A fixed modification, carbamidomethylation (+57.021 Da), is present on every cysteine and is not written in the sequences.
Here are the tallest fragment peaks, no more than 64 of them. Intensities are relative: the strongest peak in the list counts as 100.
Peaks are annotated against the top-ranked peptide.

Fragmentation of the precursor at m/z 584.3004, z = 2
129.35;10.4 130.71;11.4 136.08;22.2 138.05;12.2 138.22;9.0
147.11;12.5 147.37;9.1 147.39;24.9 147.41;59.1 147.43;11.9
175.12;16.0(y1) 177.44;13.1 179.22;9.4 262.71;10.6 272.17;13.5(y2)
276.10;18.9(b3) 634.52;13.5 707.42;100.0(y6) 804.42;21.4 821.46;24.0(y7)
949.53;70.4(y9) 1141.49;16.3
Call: AM[+15.9949]GANPPLQPR, confident, 99%
Modifications: oxidation on M2 | Formula: C49H82N16O15S | Calculated mass: 1166.5866 Da | Precursor mass error: -0.3 ppm | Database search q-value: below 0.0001 | Observed mass: 1166.586 Da | Order not fixed by the main ion series: A1-M2, P6-Q9

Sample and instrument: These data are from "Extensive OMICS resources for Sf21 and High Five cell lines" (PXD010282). The study covers Spodoptera frugiperda and Trichoplusia ni. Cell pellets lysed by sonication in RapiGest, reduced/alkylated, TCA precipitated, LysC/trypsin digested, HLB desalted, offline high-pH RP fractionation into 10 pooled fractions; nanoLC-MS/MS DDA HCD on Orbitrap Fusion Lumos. Recorded for this sample: strain: High Five; material: cells; extract: tryptic peptides, high pH reversed-phase prefractionated; method: MaxQuant Andromeda peak list, HCD FTMS. Proteolytic enzyme: trypsin. Multiply charged fragments may be listed at their singly charged m/z, since the data were charge-deconvoluted.